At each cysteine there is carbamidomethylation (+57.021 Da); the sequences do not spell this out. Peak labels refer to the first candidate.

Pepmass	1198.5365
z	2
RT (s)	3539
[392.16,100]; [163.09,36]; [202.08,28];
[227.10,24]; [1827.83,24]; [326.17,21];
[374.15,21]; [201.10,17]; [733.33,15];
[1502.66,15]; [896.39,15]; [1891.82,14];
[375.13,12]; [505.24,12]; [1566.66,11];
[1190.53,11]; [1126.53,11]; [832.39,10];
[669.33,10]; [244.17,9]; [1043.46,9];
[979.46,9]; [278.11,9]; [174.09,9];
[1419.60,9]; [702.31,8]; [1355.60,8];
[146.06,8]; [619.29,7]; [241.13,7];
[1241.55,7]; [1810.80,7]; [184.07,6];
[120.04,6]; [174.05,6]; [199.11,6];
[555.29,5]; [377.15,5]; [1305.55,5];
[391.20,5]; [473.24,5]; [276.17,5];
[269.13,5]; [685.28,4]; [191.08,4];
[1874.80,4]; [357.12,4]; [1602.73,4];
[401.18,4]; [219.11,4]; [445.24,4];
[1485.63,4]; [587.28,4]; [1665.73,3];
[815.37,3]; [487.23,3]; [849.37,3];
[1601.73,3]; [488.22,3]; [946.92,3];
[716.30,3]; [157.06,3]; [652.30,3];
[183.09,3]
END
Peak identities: 244.17 [y2] | 391.20 [y3] | 619.29 [y5] | 733.33 [y6] | 896.39 [y7] | 1043.46 [y8] | 1190.53 [y9] | 1305.55 [y10] | 1419.60 [y11] | 1566.66 [y12] | 1665.73 [y13] | 202.08 [b2] | 392.16 [b3] | 505.24 [b4] | 1891.82 [b15] | 555.29 [y5-CH4SO] | 669.33 [y6-CH4SO] | 716.30 [y6-NH3] | 832.39 [y7-CH4SO] | 979.46 [y8-CH4SO] | 1126.53 [y9-CH4SO] | 1241.55 [y10-CH4SO] | 1355.60 [y11-CH4SO] | 1502.66 [y12-CH4SO] | 1601.73 [y13-CH4SO] | 1827.83 [y15-CH4SO] | 184.07 [b2-H2O] | 374.15 [b3-H2O] | 375.13 [b3-NH3] | 487.23 [b4-H2O] | 488.22 [b4-NH3] | 1874.80 [b15-NH3] | 174.09 [a2] | 199.11 [internal PE-CO] | 227.10 [internal PE] | 278.11 [internal SW[Trp->Kynurenin]] | 326.17 [internal PEV] | 377.15 [internal FND] | 473.24 [internal PEVF] | 587.28 [internal PEVFN] | 702.31 [internal PEVFND] | 1602.73 [y13-CH4SO 13C]
Proposed sequence: NSW[Trp->Kynurenin]LPEVFNDFFYNNNM[Oxidation]PK (confidence 0.90)
Theoretical neutral mass: 2395.0579 Da; Precursor error: +0.2 ppm; Explained intensity: 78%; Residues whose order the peaks leave open: N1-S2, P5-E6, P18-K19

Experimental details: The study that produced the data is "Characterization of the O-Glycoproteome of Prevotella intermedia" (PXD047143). Species of origin: Prevotella intermedia ATCC 25611 = DSM 20706. Conditions of this sample: strain: ATCC 25611. Peptides were produced with trypsin as the protease. The mass spectrometer was Orbitrap Fusion Lumos.